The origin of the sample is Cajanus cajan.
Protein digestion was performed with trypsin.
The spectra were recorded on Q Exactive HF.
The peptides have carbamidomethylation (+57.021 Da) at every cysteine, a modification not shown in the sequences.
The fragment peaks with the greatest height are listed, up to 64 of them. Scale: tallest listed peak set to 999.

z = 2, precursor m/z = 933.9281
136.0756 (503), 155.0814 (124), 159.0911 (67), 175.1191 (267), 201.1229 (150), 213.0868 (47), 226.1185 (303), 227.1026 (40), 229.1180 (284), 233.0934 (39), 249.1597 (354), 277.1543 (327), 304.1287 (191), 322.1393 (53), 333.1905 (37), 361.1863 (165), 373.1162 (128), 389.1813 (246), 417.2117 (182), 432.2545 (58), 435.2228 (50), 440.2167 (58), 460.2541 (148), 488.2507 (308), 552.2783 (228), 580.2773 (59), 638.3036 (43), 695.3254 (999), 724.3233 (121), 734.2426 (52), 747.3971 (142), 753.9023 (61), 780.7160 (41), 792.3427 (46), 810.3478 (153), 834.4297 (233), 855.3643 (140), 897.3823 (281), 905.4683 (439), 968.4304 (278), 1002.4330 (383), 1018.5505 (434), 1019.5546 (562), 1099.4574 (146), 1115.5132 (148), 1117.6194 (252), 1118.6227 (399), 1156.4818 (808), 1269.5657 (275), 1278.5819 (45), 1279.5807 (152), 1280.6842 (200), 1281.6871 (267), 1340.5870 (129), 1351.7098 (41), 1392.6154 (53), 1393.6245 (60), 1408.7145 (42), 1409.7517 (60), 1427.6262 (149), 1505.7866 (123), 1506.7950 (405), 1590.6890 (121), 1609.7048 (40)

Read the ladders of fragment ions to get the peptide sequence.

At charge 2+, a precursor m/z of 933.9281 gives a neutral mass of 1865.842 Da.

y series (read from the C-terminus; start 19.018, water plus a proton):
y1 175.1191: +156.1013 = R
y ion 638.3036: +463.1845 = a gap that this step does not resolve
y ion 695.3254: +57.0218 = G
y ion 810.3478: +115.0224 = perhaps D
y ion 897.3823: +87.0345 = S
y ion 968.4304: +71.0481 = A
y ion 1099.4574: +131.0270 = M
y ion 1156.4818: +57.0244 = G
y ion 1269.5657: +113.0839 = L/I
y ion 1340.5870: +71.0213 = A
y ion 1427.6262: +87.0392 = S
y ion 1590.6890: +163.0628 = Y
From the final y ion to the full peptide (MH+): 276.16 = tentatively L/I + Y, order unknown

Reading from the N-terminal end, the b series starts at a proton (1.007):
b2 277.1543: +276.1470 = tentatively L/I + Y, order unknown
b3 440.2167: +163.0624 = Y

So far the sequence reads [276.1470]YSALGMAS[115.0224]G[463.1845]R, with masses in place of the unread parts. L is written for L/I.

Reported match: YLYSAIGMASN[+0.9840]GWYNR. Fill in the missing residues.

The gap of 276.1470 is YL, calculated 276.147.
The gap of 115.0224 is N[+0.9840], calculated 115.027.
The gap of 463.1845 is WYN, calculated 463.186.
Peptide mass: 1865.841 Da (calculated).

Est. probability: 99%
Marked peaks: y1+ at 175.1191, y4+ at 638.3036, y5+ at 695.3254, y6+ at 810.3478, y7+ at 897.3823, y8+ at 968.4304, y9+ at 1099.4574, y10+ at 1156.4818, y11+ at 1269.5657, y12+ at 1340.5870, y13+ at 1427.6262, y14+ at 1590.6890, b2+ at 277.1543, b3+ at 440.2167, b5-H2O+ at 580.2773, a2+ at 249.1597, int(YSA-H2O) at 304.1287, int(YSA) at 322.1393, int(LYSA) at 435.2228, imm Y at 136.0756, imm W at 159.0911